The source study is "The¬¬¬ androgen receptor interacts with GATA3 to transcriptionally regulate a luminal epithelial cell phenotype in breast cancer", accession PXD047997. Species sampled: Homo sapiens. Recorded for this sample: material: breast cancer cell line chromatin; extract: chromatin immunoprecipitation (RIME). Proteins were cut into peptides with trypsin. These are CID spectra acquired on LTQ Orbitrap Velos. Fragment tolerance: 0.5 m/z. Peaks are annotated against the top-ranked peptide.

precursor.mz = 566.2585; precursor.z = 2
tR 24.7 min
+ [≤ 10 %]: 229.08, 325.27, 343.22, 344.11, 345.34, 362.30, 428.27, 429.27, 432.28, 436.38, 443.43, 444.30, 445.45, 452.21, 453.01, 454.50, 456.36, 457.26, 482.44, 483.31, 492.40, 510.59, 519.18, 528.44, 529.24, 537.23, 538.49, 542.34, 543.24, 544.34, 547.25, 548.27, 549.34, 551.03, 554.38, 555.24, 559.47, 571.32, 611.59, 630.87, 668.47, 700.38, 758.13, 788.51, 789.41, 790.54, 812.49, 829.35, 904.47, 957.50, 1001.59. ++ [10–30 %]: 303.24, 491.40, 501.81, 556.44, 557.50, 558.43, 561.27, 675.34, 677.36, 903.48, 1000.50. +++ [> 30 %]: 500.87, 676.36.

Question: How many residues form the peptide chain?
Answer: Its length is 9 residues.

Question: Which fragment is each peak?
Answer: {"432.28": "y3 +QER", "547.25": "y4 +D", "676.36": "y5 +E", "325.27": "b3 +PIN", "456.36": "b4 +M", "700.38": "b6 +ED", "957.50": "b8 +QE", "789.41": "y6-H2O", "903.48": "y7-H2O", "557.50": "prec-H2O++", "677.36": "y5 M+1", "790.54": "y6-H2O M+1", "904.47": "y7-H2O M+1"}

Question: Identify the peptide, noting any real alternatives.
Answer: PINMEDQER (prob. 95%)